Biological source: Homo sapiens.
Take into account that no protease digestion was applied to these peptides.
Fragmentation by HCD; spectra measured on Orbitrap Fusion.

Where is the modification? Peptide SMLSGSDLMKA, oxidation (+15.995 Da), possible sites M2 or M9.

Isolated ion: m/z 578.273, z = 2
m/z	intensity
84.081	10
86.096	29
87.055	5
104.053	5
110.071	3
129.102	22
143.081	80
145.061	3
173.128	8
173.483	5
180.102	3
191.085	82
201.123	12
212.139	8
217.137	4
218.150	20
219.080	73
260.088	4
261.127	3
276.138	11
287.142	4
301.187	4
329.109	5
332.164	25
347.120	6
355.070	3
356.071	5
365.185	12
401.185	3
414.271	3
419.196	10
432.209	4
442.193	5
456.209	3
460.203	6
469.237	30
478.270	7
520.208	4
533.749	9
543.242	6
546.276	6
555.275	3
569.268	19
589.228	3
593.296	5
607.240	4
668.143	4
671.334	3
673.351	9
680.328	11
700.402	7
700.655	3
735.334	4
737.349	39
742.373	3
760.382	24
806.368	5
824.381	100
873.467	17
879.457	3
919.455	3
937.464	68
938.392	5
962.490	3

The modified residue is M9: SMLSGSDLM[Oxidation]KA. Modification at M9 explains b2 at 219.080, y8 at 824.381 and y9 at 937.464; modification at M2 does not.

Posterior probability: 99%
Assignments:
immonium K-17 84.081
immonium L/I 86.096
immonium M 104.053
int(SG) 145.061
a2 191.085
y2-17 201.123
y2 218.150
b2 219.080
int(GSD) 260.088
int(LM[Oxidation]) 261.127
int(M[Oxidation]K) 276.138
y3-64 301.187
b3 332.164
int(SGSD) 347.120
y3 365.185
b4-18 401.185
y4-64 414.271
b4 419.196
y9(2+) 469.237
y4 478.270
b10(2+) 533.749
prec-64(2+) 546.276
prec-18(2+) 569.268
y5 593.296
y7-64 673.351
y6 680.328
y7 737.349
y8-64 760.382
y8-18 806.368
y8 824.381
y9-64 873.467
y9-18 919.455
y9 937.464
b9 938.392